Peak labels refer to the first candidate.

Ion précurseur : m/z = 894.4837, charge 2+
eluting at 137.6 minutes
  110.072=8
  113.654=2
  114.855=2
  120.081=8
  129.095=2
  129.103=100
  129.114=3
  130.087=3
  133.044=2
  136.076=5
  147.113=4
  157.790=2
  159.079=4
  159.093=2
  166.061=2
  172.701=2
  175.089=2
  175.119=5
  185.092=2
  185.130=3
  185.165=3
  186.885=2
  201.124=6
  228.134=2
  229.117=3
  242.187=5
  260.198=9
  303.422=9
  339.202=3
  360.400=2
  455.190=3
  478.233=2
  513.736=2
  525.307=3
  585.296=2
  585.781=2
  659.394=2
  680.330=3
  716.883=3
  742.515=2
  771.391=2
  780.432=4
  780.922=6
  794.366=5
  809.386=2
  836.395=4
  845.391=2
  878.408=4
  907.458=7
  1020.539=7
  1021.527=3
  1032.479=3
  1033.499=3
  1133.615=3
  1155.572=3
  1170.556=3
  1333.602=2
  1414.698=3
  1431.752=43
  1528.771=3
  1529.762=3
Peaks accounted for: y1 = 147.113, y2 = 260.198, y4 = 478.233, y6 = 680.330, y7 = 794.366, y8 = 907.458, y9 = 1020.539, y10 = 1133.615, y13 = 1431.752, y14++ = 780.432, b2 = 229.117, b14 = 1528.771, y1-H2O = 129.103, y1-NH3 = 130.087, y2-H2O = 242.187, b3-H2O = 339.202, a2 = 201.124, internal PSNLL = 525.307, b14 isotope = 1529.762
Candidate: DLKPSNLLLNTTCDLK
Confidence in the match: moderate, 75%
Other contenders: DLKPSNLLINTTCDLK, very weak, 25%
Mass alone cannot separate the I and L versions.
Neutral mass: 1786.953 Da

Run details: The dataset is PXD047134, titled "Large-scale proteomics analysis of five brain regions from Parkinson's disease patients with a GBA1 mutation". Sample source (organism): Homo sapiens. Recorded for this sample: material: brain tissue; clinical group: idiopathic Parkinson's disease. The peptides come from proteins digested with trypsin. Which instrument and fragmentation? Q Exactive HF and HCD.